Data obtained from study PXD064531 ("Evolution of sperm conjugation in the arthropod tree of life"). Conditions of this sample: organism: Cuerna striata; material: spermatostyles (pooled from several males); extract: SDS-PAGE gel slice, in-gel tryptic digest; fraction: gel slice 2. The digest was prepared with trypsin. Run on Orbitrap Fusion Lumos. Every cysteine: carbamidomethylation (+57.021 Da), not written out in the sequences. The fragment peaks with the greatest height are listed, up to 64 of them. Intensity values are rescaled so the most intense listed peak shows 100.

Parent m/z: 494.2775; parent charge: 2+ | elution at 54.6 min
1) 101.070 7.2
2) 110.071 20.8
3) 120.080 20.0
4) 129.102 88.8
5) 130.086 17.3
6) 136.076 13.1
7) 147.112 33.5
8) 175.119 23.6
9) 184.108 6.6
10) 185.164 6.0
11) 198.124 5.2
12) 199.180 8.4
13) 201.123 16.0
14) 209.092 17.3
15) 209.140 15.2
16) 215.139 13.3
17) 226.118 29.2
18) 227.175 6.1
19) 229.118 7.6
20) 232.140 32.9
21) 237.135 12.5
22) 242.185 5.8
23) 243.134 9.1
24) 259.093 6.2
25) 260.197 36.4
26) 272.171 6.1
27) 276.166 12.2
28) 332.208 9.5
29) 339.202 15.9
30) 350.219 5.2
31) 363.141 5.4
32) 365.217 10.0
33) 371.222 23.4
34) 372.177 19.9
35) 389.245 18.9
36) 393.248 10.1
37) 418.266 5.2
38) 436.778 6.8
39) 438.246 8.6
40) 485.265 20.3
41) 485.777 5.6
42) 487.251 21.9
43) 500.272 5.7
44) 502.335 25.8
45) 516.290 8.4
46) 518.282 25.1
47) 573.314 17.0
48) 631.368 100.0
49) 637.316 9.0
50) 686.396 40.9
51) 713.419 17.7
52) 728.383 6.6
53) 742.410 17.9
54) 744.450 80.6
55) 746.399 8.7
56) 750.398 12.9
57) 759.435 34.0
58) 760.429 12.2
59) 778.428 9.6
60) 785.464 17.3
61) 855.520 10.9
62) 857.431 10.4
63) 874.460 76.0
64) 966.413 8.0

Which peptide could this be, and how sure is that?
IDQELLTR
Certainty: 99%

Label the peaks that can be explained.
175.119,y1
276.166,y2
502.335,y4
759.435,y6
874.460,y7
229.118,b2
742.410,y6-NH3
857.431,y7-NH3
201.123,a2
485.265,precursor-H2O++
101.070,imm. Q

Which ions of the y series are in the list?
y1, y2, y4, y6 and y7.

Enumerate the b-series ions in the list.
b2.

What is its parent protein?
Tryptophan--tRNA ligase, cytoplasmic (g.28392, A0A1B6GMH1, Cuerna arida), residues 54 to 61.